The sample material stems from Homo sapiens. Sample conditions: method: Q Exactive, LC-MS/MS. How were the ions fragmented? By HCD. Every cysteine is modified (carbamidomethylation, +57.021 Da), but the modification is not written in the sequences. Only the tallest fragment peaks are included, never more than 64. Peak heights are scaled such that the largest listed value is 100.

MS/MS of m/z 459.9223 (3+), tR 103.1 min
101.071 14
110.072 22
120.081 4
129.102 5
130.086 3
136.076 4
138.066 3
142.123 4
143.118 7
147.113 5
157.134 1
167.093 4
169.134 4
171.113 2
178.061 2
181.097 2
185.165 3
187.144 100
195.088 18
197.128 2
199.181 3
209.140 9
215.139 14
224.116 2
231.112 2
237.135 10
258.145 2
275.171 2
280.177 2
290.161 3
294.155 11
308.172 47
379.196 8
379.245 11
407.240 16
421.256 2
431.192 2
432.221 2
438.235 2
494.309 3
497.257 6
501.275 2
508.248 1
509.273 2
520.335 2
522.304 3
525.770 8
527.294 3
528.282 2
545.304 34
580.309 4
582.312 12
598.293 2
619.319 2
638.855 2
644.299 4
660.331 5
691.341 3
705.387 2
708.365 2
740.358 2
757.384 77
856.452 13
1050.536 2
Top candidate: TLIGHVPDQREI
Est. probability: 99%
Share of listed intensity explained: 82%
Backbone bonds with an ion: 8 of 11
Protein: Phosphoenolpyruvate carboxykinase [GTP], mitochondrial (PCK2, Q16822)
Taxon: Homo sapiens
Peak annotations:
101.071 14 imm(Q)
110.072 22 imm(H)
120.081 4 ?
129.102 5 ?
130.086 3 ?
136.076 4 ?
138.066 3 ?
142.123 4 ?
143.118 7 internal IG-CO
147.113 5 ?
157.134 1 ?
167.093 4 internal GH-CO
169.134 4 ?
171.113 2 internal IG
178.061 2 ?
181.097 2 ?
185.165 3 ?
187.144 100 a2
195.088 18 internal GH
197.128 2 b2-H2O
199.181 3 ?
209.140 9 internal HV-CO
215.139 14 b2
224.116 2 ?
231.112 2 ?
237.135 10 internal HV
258.145 2 ?
275.171 2 ?
280.177 2 ?
290.161 3 ?
294.155 11 internal GHV
308.172 47 internal IGH
379.196 8 y6++
379.245 11 ?
407.240 16 internal IGHV
421.256 2 internal LIGH
431.192 2 ?
432.221 2 ?
438.235 2 ?
494.309 3 a5
497.257 6 y8++
501.275 2 ?
508.248 1 ?
509.273 2 ?
520.335 2 ?
522.304 3 b5
525.770 8 y9++
527.294 3 y4-H2O
528.282 2 y4-NH3
545.304 34 y4
580.309 4 ?
582.312 12 y10++
598.293 2 ?
619.319 2 ?
638.855 2 y11++
644.299 4 ?
660.331 5 y5
691.341 3 ?
705.387 2 ?
708.365 2 ?
740.358 2 y6-NH3
757.384 77 y6
856.452 13 y7
1050.536 2 y9